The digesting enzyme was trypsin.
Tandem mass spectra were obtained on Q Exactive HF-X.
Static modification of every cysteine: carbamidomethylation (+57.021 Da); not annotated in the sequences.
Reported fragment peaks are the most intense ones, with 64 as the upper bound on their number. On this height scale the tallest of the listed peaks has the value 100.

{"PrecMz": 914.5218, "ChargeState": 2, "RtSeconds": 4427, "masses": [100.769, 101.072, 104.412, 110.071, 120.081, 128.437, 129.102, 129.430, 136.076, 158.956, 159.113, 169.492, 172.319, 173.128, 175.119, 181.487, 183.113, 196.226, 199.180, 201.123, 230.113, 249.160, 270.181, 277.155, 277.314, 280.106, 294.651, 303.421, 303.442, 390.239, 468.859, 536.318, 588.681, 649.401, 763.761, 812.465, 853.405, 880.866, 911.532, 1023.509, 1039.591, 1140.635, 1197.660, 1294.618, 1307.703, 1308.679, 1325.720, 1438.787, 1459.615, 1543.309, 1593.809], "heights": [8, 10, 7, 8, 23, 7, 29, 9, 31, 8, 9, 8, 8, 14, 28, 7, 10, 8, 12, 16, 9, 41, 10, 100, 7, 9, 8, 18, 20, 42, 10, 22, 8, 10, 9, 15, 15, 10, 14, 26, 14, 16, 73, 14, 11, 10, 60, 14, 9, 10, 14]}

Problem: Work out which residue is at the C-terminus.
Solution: Arginine [R].

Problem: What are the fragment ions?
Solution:
m/z 277.16: b2
m/z 1197.66: y10
m/z 1325.72: y11
m/z 390.24: b3
m/z 249.16: a2
m/z 136.08: immonium Y
m/z 175.12: y1
m/z 120.08: immonium F
m/z 536.32: y4
m/z 1140.64: y9
m/z 812.47: y6
m/z 911.53: y7
m/z 1039.59: y8
m/z 1307.70: y11-H2O
m/z 649.40: y5
m/z 101.07: immonium Q
m/z 230.11: TQ internal

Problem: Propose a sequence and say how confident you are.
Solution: LYLIQGTQVYIFLTR
Conf.: firm, 99%
Close rivals: none found

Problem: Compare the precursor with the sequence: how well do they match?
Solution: With a calculated m/z of 914.5220, the error comes to -0.2 ppm.

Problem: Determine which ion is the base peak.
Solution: The ion b2 accounts for m/z 277.155: the first 2 residues (LY), charge 1+.